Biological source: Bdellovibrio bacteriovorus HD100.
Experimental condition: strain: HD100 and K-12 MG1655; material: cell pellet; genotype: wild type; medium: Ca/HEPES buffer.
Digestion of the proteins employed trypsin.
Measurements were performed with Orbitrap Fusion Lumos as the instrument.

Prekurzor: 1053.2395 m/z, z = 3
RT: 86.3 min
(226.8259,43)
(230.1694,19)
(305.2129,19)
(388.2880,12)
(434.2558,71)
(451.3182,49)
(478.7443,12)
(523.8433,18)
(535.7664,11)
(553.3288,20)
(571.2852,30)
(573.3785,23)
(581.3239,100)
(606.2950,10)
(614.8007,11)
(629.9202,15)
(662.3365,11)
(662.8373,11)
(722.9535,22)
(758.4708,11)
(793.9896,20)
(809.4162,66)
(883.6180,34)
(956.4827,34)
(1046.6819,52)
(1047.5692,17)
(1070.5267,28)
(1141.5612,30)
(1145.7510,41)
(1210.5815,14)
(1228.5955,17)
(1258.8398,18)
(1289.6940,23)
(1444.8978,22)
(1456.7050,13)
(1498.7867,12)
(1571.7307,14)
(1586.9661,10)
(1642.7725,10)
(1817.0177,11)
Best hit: (tmtpro)-EFPMFNASIDDAAGEIVYK(tmtpro)K(tmtpro) [moderate]; else (tmtpro)-EFPMFNASIDDAAGELVYK(tmtpro)K(tmtpro) [very low]
Assigned peaks, assuming the first:
* 451.3182 = y1
* 883.6180 = y2
* 1046.6819 = y3
* 523.8433 = y3^2+
* 1145.7510 = y4
* 573.3785 = y4^2+
* 1258.8398 = y5
* 629.9202 = y5^2+
* 1444.8978 = y7
* 722.9535 = y7^2+
* 758.4708 = y8^2+
* 1586.9661 = y9
* 793.9896 = y9^2+
* 1817.0177 = y11
* 434.2558 = b1
* 581.3239 = b2
* 809.4162 = b4
* 956.4827 = b5
* 1070.5267 = b6
* 1141.5612 = b7
* 1228.5955 = b8
* 1456.7050 = b10
* 1571.7307 = b11
* 1642.7725 = b12
* 1210.5815 = b8-H2O
* 553.3288 = a2
* 1047.5692 = parent-NH3^3+
* 305.2129 = whole tag